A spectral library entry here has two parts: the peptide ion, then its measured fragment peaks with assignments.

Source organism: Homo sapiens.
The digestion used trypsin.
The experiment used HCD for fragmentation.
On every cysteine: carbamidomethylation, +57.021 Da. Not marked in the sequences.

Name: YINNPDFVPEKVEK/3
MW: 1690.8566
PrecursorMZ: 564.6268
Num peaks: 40
101.071 6
110.072 9
120.081 59 immonium F
129.102 51 y1-H2O
130.065 13
130.086 10 y1-NH3
136.075 100 immonium Y
147.113 19 y1
157.133 34
159.091 6
173.128 9
175.119 7
184.071 10
185.128 10
207.112 11
212.066 10
213.086 15 int. PD
227.102 6 int. PE
229.093 15 int. NN
249.159 69 a2
258.143 7 y2-H2O
277.154 12 b2
355.197 12 int. PEK
360.155 17 int. PDF
365.210 14 y6(2+)
375.222 6 y3
417.219 8
451.574 9
454.266 14 int. VPEK
479.797 9
503.316 8 y4
530.305 12
559.672 7
583.309 11 int. PEKVE
594.319 16 y10(2+)
717.321 7 b6
729.413 70 y6
828.485 9 y7
975.546 7 y8
1187.625 15 y10
Est. probability: 0.99

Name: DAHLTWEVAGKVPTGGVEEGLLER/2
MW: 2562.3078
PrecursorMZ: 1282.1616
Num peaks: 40
110.072 10 immonium H
136.076 14
138.055 8
175.119 16 y1
300.119 10
324.130 40 b3
437.214 29 b4
484.241 5
520.252 11 b5-H2O
538.262 32 b5
587.351 14 y5
706.331 12 b6-H2O
716.393 9 y6
724.342 12 b6
764.357 7
765.348 11
853.385 34 b7
952.453 32 b8
1023.490 28 b9
1058.549 5 y10
1064.058 6 y20(2+)
1064.564 9 y20(2+)+i
1080.511 9 b10
1120.601 6 y21(2+)
1189.131 10 y22(2+)
1208.607 20 b11
1224.650 10 y23(2+)
1256.649 100 y12
1273.159 11 prec-H2O(2+)
1273.658 26 prec-NH3(2+)
1289.666 14 b12-H2O
1307.675 35 b12
1355.718 33 y13
1483.810 8 y14
1540.835 34 y15
1611.872 29 y16
1710.942 14 y17
1839.985 12 y18
2026.067 9 y19
2127.108 9 y20
Est. probability: 0.99

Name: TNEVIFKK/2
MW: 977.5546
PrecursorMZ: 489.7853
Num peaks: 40
101.071 8
102.055 33 immonium E
110.072 18
120.081 24 immonium F
129.066 21
129.102 100 y1-H2O
130.086 24 y1-NH3
136.076 10
143.118 7
147.113 39 y1
171.076 10
175.119 32
181.060 21
198.087 8 b2-H2O
199.071 19 b2-NH3
201.123 8
216.097 38 b2
229.117 7
244.092 8
249.097 13
258.145 7
275.208 24 y2
276.174 18
288.203 24
290.144 8
328.114 8 b3-NH3
345.139 17 b3
355.124 9
399.187 10
401.287 16
422.277 19 y3
530.328 16
535.360 21 y4
634.426 18 y5
659.371 16
698.356 9
728.396 10
763.474 26 y6
863.445 10
864.452 10
Est. probability: 0.99

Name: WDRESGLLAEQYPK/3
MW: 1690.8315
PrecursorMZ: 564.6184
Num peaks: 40
101.071 24 immonium Q
102.055 20 immonium E
110.072 16
120.081 58
129.102 47 y1-H2O
130.065 22
133.043 15
136.075 32 immonium Y
147.112 23 y1
157.133 11 int. LA-CO
159.091 36 immonium W
170.060 14
175.119 23
185.128 12 int. LA
200.142 12
201.086 14 int. AE
226.154 13 y2-H2O
244.165 72 y2
311.687 13
329.144 23 int. AEQ
360.213 15
395.732 13
400.189 13
407.227 21 y3
408.695 14
518.259 13 y4-NH3
535.287 12 y4
596.277 18
661.366 13
664.328 40 y5
693.404 13
731.307 42 b6
735.365 86 y6
806.415 22
816.395 42 a7
827.363 11 b7-NH3
844.393 100 b7
848.448 24 y7
856.451 11
933.475 26
Est. probability: 0.99